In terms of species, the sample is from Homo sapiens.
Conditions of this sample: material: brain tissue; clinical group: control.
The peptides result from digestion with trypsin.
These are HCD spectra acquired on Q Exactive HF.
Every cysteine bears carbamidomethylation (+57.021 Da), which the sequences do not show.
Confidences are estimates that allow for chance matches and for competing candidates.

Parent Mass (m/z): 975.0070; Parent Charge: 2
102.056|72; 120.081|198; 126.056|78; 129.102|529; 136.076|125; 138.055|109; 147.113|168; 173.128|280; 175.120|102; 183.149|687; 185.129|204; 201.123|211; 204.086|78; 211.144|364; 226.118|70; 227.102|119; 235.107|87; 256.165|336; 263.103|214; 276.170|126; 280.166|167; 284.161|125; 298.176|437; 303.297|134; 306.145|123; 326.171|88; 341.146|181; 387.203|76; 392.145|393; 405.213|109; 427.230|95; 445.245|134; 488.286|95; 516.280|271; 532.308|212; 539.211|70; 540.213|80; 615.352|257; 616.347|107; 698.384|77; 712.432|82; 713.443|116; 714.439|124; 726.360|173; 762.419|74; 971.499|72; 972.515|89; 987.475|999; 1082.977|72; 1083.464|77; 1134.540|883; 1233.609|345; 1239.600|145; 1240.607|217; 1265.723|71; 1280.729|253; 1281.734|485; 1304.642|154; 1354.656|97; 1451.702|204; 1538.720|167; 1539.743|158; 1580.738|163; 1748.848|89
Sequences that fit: {"TVPISFAVFPNEDGSLQK": "high, 99%"}
Formula: C89H137N21O28
Calculated monoisotopic mass: 1947.9942 Da
Precursor error: +2.7 ppm
Bond coverage: 9 of 17
Source protein: Heme-binding protein 1 (HEBP1, Q9NRV9)
Location: 79-96
Precursor neutral mass: 1947.999 Da
Fragment annotation: y1 (147.113); y5 (532.308); y9 (987.475); y10 (1134.540); y11 (1233.609); y12 (1304.642); y13 (1451.702); y13 2+ (726.360); b2 (201.123); b3 (298.176); y1-H2O (129.102); b3-H2O (280.166); b7-H2O (698.384); a2 (173.128); int(SFA) (306.145); int(PNE) (341.146); int(SFAV) (405.213); int(PISF) (445.245); int(PISFA) (516.280); int(PISFAV) (615.352); imm. E (102.056); imm. F (120.081)